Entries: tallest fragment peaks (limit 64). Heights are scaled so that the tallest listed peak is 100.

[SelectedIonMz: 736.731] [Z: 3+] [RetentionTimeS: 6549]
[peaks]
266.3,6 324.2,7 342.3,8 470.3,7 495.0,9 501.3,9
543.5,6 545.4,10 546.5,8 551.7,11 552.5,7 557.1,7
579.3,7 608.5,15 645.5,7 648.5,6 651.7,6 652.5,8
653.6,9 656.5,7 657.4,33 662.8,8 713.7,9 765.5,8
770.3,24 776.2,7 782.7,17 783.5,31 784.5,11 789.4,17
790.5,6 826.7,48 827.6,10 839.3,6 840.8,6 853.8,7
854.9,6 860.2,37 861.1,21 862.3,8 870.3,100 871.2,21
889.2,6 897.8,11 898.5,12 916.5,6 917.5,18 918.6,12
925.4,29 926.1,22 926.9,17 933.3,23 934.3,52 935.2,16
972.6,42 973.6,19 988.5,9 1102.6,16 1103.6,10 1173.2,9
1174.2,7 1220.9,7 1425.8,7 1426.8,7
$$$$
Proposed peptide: FGHQSLIPLLNAQDELREK - 50%; or FGHQSIIPLLNAQDELREK - 50%
The I/L forms fit the peaks equally well.
Assignments (best match): 324.2 b3-H2O, 342.3 b3, 470.3 b4, 495.0 y8++, 545.4 y4, 551.7 y9++ or y14+++, 557.1 b5, 608.5 y10++, 652.5 b6-H2O, 657.4 y5-NH3, 713.7 y12++, 765.5 b7-H2O, 770.3 y13++, 783.5 b7, 784.5 b7 13C, 789.4 y6, 790.5 y6 13C, 826.7 y14++, 870.3 y15++, 889.2 b16++, 917.5 y7, 918.6 y7 13C, 934.3 y16++, 988.5 y8, 1102.6 y9, 1103.6 y9 13C, 1220.9 b11, 1425.8 y12, 1426.8 y12 13C

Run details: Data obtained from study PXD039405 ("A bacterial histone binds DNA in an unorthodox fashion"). The sample: organism: Bdellovibrio bacteriovorus; material: cells; extract: sucrose gradient top fraction (soluble cytosolic proteins); method: LTQ Orbitrap Velos, CID, 120 min stepped gradient. Digest: trypsin. Fragmented using CID. Fragments were measured at unit resolution, so match them within 0.5 m/z.